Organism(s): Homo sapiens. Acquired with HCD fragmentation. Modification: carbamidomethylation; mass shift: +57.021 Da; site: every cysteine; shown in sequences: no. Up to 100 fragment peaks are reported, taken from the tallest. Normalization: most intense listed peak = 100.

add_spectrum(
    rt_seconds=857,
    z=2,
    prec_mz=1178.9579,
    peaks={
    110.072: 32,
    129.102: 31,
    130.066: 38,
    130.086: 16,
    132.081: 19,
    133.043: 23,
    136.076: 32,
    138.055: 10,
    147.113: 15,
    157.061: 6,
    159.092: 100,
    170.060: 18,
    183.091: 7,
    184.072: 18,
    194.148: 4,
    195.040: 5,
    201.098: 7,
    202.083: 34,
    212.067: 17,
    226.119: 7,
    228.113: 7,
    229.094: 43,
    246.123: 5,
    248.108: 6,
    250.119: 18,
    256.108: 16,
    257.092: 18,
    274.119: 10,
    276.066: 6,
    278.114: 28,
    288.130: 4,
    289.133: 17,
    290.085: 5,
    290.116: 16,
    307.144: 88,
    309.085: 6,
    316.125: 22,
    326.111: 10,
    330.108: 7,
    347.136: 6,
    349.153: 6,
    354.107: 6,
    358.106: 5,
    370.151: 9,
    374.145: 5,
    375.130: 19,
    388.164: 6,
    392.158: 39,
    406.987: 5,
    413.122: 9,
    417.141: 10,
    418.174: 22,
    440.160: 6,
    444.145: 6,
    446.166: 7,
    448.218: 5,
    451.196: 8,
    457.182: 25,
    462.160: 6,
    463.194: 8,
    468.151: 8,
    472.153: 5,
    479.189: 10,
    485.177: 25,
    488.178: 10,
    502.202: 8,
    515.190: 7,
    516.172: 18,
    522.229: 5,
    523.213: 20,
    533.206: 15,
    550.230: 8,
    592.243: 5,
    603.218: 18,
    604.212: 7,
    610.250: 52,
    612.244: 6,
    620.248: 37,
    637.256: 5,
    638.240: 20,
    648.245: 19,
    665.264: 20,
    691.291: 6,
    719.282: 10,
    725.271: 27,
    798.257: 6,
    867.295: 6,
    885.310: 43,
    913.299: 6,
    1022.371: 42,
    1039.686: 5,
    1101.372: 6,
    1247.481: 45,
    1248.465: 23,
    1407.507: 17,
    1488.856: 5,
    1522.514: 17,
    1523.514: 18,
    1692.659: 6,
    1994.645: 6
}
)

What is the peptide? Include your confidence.
WSNNYAVDCPQHCDSSECK
Est. probability: 0.99
Next best: none found

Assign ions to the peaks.
147.113 is y1, 307.144 is y2, 523.213 is y4, 610.250 is y5, 725.271 is y6, 885.310 is y7, 1022.371 is y8, 1247.481 is y10, 1407.507 is y11, 1522.514 is y12, 1692.659 is y14, 274.119 is b2, 388.164 is b3, 502.202 is b4, 665.264 is b5, 129.102 is y1-H2O, 130.086 is y1-NH3, 289.133 is y2-H2O, 290.116 is y2-NH3, 418.174 is y3-H2O, 592.243 is y5-H2O, 867.295 is y7-H2O, 256.108 is b2-H2O, 370.151 is b3-H2O, 485.177 is b4-NH3, 648.245 is b5-NH3, 719.282 is b6-NH3, 246.123 is a2, 184.072 is SN-H2O internal, 201.098 is NN-CO internal, 202.083 is SN internal, 226.119 is PQ internal, 229.094 is NN internal, 250.119 is NY-CO internal, 276.066 is DC internal, 278.114 is NY internal, 316.125 is SNN internal, 349.153 is NYA internal, 375.130 is VDC internal, 392.158 is NNY internal, 413.122 is HCD internal, 448.218 is NYAV internal, 463.194 is NNYA internal, 479.189 is SNNY internal, 638.240 is PQHCD internal, 110.072 is H immonium, 133.043 is C(cam) immonium, 136.076 is Y immonium, 159.092 is W immonium, 1523.514 is y12 M+1

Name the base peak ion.
m/z 159.092, ion W immonium, the immonium ion of tryptophan.